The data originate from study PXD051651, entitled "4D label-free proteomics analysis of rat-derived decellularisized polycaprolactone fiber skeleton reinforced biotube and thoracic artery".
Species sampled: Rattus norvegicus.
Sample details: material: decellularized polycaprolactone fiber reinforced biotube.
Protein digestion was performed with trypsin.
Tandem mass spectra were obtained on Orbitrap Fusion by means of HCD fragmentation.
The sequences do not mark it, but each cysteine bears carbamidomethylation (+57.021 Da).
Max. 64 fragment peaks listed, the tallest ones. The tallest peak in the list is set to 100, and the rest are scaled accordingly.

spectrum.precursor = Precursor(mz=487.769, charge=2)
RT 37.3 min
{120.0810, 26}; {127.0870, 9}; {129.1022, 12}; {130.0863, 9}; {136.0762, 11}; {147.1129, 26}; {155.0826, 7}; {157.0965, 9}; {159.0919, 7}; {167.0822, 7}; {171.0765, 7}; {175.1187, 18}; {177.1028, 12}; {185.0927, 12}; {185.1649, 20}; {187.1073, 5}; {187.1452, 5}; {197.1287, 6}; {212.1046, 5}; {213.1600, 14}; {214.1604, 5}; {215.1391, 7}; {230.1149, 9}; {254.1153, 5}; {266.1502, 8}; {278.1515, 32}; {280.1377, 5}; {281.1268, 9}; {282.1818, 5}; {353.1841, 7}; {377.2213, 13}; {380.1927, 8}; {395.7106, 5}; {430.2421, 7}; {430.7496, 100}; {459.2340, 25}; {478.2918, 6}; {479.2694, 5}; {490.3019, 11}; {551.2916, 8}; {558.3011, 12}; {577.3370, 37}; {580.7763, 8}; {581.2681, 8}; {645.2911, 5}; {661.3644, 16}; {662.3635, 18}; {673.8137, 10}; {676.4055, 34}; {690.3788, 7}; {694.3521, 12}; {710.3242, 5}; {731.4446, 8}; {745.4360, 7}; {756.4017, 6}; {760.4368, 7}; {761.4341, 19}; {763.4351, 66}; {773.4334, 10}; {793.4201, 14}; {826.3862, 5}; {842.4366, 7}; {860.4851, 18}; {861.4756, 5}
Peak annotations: 147.1129 is y1; 278.1515 is y2; 377.2213 is y3; 490.3019 is y4; 577.3370 is y5; 676.4055 is y6; 763.4351 is y7; 860.4851 is y8; 430.7496 is y8 2+; 212.1046 is b3; 129.1022 is y1-H2O; 130.0863 is y1-NH3; 745.4360 is y7-H2O; 281.1268 is b4-H2O; 380.1927 is b5-H2O; 127.0870 is GP-CO internal; 155.0826 is GP internal; 157.0965 is PS-CO internal; 167.0822 is PS-H2O internal; 185.0927 is PS internal; 185.1649 is IV-CO internal; 187.1073 is SV internal; 213.1600 is IV internal
Hits:
* GGPSVSIVMK (confident)
Modified residues: none
Elemental formula: C42H75N11O13S
Bond coverage: 8 of 9
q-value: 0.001
From protein: Tapasin-related protein (Tapbpl, A6ILT2)
Residues the ladder does not order: none